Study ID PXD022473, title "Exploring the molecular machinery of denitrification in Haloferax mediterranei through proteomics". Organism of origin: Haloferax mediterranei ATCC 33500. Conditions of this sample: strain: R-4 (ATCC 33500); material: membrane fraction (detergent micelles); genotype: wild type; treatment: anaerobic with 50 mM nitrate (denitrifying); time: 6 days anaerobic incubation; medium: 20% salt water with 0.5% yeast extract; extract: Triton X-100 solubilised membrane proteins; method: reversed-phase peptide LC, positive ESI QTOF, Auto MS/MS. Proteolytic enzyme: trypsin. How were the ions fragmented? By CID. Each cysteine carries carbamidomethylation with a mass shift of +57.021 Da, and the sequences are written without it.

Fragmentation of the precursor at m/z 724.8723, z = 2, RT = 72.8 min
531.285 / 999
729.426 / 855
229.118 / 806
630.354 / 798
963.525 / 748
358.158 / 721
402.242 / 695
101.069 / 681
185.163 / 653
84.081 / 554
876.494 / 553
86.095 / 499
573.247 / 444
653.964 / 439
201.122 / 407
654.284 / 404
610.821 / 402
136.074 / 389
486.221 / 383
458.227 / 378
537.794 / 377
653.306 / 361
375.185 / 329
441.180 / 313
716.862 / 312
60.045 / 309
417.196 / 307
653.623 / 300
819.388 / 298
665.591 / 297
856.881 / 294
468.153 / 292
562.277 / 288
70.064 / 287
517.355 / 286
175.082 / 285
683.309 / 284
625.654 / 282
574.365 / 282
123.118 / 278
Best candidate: DLEQSFVVENLR
Assignment confidence: secure, 99%
Modified residues: none
Elemental formula: C63H101N17O22
Monoisotopic mass: 1447.7307 Da
Matched intensity: 56%
Backbone bonds with an ion: 8 of 11
Neutral mass: 1447.730 Da
Stretches of unproven order: D1-L2, N10-R12
Annotated peaks:
531.285 / 999 "y4"
729.426 / 855 "y6"
229.118 / 806 "b2"
630.354 / 798 "y5"
963.525 / 748 "y8"
358.158 / 721 "b3"
402.242 / 695 "y3"
101.069 / 681 "Q immonium"
185.163 / 653 "?"
84.081 / 554 "?"
876.494 / 553 "y7"
86.095 / 499 "L/I immonium"
573.247 / 444 "b5"
653.964 / 439 "?"
201.122 / 407 "a2"
654.284 / 404 "?"
610.821 / 402 "y10^2"
136.074 / 389 "?"
486.221 / 383 "b4"
458.227 / 378 "a4"
537.794 / 377 "?"
653.306 / 361 "?"
375.185 / 329 "?"
441.180 / 313 "?"
716.862 / 312 "?"
60.045 / 309 "S immonium"
417.196 / 307 "?"
653.623 / 300 "?"
819.388 / 298 "b7"
665.591 / 297 "?"
856.881 / 294 "?"
468.153 / 292 "?"
562.277 / 288 "?"
70.064 / 287 "?"
517.355 / 286 "?"
175.082 / 285 "?"
683.309 / 284 "?"
625.654 / 282 "?"
574.365 / 282 "?"
123.118 / 278 "?"